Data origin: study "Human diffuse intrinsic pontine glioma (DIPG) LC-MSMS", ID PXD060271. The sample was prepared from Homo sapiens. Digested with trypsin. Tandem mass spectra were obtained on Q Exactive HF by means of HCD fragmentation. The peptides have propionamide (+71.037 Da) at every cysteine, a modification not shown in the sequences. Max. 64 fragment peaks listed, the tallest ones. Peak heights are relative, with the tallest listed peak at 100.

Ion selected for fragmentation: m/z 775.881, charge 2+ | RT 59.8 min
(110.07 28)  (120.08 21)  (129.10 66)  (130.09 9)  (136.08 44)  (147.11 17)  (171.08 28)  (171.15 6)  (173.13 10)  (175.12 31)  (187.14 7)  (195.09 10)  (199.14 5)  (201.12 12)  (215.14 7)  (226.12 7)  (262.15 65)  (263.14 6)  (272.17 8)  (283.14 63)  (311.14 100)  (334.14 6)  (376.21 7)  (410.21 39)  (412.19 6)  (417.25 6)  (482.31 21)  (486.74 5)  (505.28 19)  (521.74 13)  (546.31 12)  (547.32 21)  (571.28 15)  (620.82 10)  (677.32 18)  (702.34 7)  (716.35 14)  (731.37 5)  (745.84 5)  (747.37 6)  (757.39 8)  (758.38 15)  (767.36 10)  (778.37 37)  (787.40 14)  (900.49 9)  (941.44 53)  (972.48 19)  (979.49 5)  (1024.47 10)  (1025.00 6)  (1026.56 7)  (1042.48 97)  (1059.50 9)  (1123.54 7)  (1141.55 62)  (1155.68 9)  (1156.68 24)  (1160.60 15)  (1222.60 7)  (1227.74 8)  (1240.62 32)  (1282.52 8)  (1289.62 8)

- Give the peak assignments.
  175.12 -> y1 +R; 262.15 -> y2 +S; 505.28 -> y4 +KD; 677.32 -> y6 +GD; 778.37 -> y7 +T; 941.44 -> y8 +Y; 1042.48 -> y9 +T; 521.74 -> y9++; 1141.55 -> y10 +V; 571.28 -> y10++; 1240.62 -> y11 +V; 620.82 -> y11++; 702.34 -> y12++ +Y; 311.14 -> b2 +FY; 410.21 -> b3 +V; 1289.62 -> b11; 1024.47 -> y9-H2O; 1123.54 -> y10-H2O; 283.14 -> a2; 171.15 -> VV-CO internal; 173.13 -> VT-CO internal; 199.14 -> VV internal; 201.12 -> VT internal; 263.14 -> YV internal; 120.08 -> imm F; 136.08 -> imm Y

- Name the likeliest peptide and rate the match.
  FYVVTYTGDKDSR 99%

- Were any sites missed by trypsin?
  Yes; the enzyme missed 1, after K10.